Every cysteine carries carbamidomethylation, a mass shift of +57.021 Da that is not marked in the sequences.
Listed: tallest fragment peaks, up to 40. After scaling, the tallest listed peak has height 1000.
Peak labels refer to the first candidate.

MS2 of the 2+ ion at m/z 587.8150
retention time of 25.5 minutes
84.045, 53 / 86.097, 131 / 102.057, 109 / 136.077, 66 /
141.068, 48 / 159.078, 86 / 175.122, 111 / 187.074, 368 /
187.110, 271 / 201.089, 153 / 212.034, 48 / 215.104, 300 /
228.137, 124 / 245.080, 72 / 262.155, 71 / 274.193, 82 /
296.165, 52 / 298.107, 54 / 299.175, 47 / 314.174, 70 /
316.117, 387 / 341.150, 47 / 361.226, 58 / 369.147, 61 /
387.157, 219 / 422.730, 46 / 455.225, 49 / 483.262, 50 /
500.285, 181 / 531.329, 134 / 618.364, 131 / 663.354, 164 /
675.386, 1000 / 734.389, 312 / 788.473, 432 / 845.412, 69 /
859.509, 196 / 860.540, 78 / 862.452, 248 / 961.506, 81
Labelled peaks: {"y1 +R": 175.12, "y2 +S": 262.16, "y3 +V": 361.23, "y5 +GL": 531.33, "y6 +S": 618.36, "y7 +G": 675.39, "y8 +L": 788.47, "y9 +A": 859.51, "b2 +AD": 187.07, "b3 +E": 316.12, "b4 +A": 387.16, "b3-H2O": 298.11, "b4-H2O": 369.15, "a2": 159.08, "int VS": 187.11, "int EA": 201.09, "int DE": 245.08, "int EAL-H2O": 296.17, "int EAL": 314.17, "immonium E-H2O": 84.05, "immonium L/I": 86.10, "immonium E": 102.06}
Sequence: ADEALGSGLVSR
Confidence in the match: very high
Mods: none
Calculated monoisotopic mass: 1173.5990 Da
Mass error: +14.0 ppm
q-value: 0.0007
From protein: Delta(3,5)-Delta(2,4)-dienoyl-CoA isomerase, mitochondrial (ECH1, Q13011)
Protein positions: 234-245
Neutral mass: 1173.615 Da
Cleavage: one end was not made by the enzyme
Order not shown by the fragments: A1-D2, G8-L9

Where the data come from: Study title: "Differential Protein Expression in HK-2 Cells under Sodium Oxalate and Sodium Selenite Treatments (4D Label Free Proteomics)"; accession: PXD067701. Organism: Homo sapiens. Human proximal tubular HK-2 cells were exposed to sodium oxalate (with sodium selenite also studied) to investigate oxalate-induced injury and ferroptosis by label-free proteomics. These runs hold untreated HK-2 cells and sodium oxalate-treated cells, three replicates each. Experimental condition: strain: HK-2; material: cells. Proteins were cut into peptides with trypsin. Measured on Q Exactive (HCD).